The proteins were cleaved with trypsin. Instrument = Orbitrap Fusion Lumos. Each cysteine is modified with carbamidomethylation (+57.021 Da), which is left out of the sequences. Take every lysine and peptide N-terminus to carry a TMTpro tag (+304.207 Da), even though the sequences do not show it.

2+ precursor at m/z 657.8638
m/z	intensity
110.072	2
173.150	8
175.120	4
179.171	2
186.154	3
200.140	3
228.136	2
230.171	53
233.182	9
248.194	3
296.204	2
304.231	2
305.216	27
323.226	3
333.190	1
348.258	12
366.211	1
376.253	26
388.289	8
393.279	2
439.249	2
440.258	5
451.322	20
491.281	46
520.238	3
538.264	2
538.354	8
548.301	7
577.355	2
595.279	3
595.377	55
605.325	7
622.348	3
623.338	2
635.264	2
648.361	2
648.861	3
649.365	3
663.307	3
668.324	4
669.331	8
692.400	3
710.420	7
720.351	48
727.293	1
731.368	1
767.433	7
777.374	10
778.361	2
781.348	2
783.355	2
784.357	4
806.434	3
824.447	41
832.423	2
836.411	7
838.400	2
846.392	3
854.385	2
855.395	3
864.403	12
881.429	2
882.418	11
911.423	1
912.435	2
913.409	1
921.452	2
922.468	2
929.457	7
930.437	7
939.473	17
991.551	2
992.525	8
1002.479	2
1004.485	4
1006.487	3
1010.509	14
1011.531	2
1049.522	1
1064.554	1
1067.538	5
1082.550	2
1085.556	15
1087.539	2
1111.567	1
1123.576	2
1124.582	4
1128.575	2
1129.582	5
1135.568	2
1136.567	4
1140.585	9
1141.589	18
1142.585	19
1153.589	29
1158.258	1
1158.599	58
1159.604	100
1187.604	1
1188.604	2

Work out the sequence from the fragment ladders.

The neutral mass is 1313.713 Da for the 2+ precursor at m/z 657.8638.

Here is the y series, read from the C-terminus and starting from water plus a proton (19.018):
y1 451.322: +432.304 = K(+304.21)
y2 538.354: +87.032 = S
y3 595.377: +57.023 = G
y? 824.447: +229.070 = a gap (could be D + N, in either order)
y? 939.473: +115.026 = D
MH+ minus the last y ion: 375.25 = A with the terminal +304.21

Reading from the N-terminal end, the b series starts at a proton (1.007):
b1 376.253: +375.246 = A with the terminal +304.21
b2 491.281: +115.028 = D
b3 548.301: +57.020 = G
b4 605.325: +57.024 = G
b5 720.351: +115.026 = D
b6 777.374: +57.023 = G
b7 864.403: +87.029 = S
Beyond the last b ion, up to the whole peptide (MH+, less water): 432.31 = K(+304.21)

The matching peptide is ADGGDGSK; 1313.707 Da is its calculated mass.

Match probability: 99%
Peaks accounted for: cleaved tag 305.216, a1 348.258, b1 376.253, y1 451.322, b2 491.281, y2 538.354, b3 548.301, y3 595.377, b4 605.325, parent-H2O^2 648.861, parent-H2O^2+i 649.365, y4-H2O 692.400, b5 720.351, b6 777.374, y6-H2O 806.434, y6 824.447, a7 836.411, b7-H2O 846.392, b7 864.403, y7 939.473